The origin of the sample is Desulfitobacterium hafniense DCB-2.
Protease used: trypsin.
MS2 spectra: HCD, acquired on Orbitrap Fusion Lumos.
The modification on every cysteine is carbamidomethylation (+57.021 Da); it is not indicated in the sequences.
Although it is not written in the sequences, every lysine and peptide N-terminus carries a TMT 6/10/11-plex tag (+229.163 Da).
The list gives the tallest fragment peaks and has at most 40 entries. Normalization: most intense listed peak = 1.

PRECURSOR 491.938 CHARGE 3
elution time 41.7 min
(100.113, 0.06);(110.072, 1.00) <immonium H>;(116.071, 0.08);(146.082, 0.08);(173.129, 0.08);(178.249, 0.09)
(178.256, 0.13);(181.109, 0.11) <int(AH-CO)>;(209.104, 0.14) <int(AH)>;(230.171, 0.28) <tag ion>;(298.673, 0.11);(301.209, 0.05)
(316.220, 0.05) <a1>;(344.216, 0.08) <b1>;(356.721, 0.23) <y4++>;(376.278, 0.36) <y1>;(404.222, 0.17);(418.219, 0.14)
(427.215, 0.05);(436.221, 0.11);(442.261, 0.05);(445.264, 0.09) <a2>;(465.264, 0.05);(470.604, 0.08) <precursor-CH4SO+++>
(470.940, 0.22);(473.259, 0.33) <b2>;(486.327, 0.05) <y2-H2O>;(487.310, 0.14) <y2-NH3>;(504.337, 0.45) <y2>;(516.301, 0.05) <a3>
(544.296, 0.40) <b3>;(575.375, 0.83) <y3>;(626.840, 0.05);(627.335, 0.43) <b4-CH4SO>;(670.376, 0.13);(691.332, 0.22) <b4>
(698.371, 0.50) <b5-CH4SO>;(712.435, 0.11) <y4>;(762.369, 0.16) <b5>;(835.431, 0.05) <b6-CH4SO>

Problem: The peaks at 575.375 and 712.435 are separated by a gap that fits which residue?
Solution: The peaks are 137.060 apart, matching histidine (H) with residue mass 137.059.

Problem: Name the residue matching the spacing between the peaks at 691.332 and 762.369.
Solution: A gap of 71.037 fits alanine (A), residue mass 71.037.

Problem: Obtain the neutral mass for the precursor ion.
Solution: First m/z − 1.00728, then × 3: 1472.792 Da.

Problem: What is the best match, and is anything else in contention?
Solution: NEAM(ox)AHAQK (confidence 99%)

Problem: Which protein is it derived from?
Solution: Dak phosphatase (Dhaf_3837, B8FS65), residues 310 to 318.

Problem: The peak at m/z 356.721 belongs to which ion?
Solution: The ion y4++ accounts for m/z 356.721: the last 4 residues (HAQK), charge 2+.

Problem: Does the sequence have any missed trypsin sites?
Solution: Missed sites: 0.